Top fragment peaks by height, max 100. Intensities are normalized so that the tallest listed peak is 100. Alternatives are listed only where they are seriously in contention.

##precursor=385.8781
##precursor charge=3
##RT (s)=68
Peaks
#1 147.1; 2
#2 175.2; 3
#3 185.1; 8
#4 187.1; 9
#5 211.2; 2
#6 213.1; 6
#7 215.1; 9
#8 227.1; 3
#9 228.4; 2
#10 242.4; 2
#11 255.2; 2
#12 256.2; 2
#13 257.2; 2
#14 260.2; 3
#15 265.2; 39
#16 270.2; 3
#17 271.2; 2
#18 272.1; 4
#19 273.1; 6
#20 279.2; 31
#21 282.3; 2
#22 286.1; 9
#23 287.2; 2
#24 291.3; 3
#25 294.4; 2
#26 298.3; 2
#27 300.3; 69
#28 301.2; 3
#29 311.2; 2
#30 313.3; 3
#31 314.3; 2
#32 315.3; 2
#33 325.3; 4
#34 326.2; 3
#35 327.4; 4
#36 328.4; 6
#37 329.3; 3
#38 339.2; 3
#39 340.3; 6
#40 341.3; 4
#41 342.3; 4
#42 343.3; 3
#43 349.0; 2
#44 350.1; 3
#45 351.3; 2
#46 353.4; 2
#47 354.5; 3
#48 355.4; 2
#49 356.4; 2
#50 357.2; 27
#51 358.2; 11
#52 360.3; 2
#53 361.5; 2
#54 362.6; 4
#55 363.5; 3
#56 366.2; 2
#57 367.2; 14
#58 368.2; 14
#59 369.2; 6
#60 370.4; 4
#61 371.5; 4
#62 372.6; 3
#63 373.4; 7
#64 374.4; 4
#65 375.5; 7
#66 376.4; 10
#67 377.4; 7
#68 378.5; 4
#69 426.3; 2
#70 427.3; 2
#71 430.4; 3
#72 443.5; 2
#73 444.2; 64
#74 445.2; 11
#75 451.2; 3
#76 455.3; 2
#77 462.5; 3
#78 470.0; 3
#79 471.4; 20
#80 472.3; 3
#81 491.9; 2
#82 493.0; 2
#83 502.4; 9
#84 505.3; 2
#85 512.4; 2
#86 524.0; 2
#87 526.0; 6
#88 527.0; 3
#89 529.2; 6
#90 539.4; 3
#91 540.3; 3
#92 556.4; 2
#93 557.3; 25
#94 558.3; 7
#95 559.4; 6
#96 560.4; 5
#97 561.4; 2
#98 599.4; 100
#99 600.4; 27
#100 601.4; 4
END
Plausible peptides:
* DVNDLPELLK (prob. 99%)
Modifications: none
Chemical formula: C51H86N12O18
Calculated mass: 1154.6183 Da
Precursor error: -5.0 ppm
Bond coverage: 6 of 9
Measured neutral mass: 1154.612 Da
Ion assignments: 260.2 [y2]; 373.4 [y3]; 502.4 [y4]; 599.4 [y5]; 300.3 [y5++]; 357.2 [y6++]; 471.4 [y8++]; 215.1 [b2]; 444.2 [b4]; 557.3 [b5]; 279.2 [b5++]; 187.1 [a2]; 445.2 [b4 isotope]; 558.3 [b5 isotope]; 600.4 [y5 isotope]

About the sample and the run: Cells pelleted and boiled in SDS buffer; SDS-PAGE with six gel slices per lane; TCEP reduction, iodoacetamide alkylation, trypsin digestion; label-free HPLC-ESI-MS/MS on an LTQ Orbitrap Velos Pro. The peptides come from proteins digested with trypsin. Measured on LTQ Orbitrap Velos. MS2 resolution: low (0.5 m/z tolerance).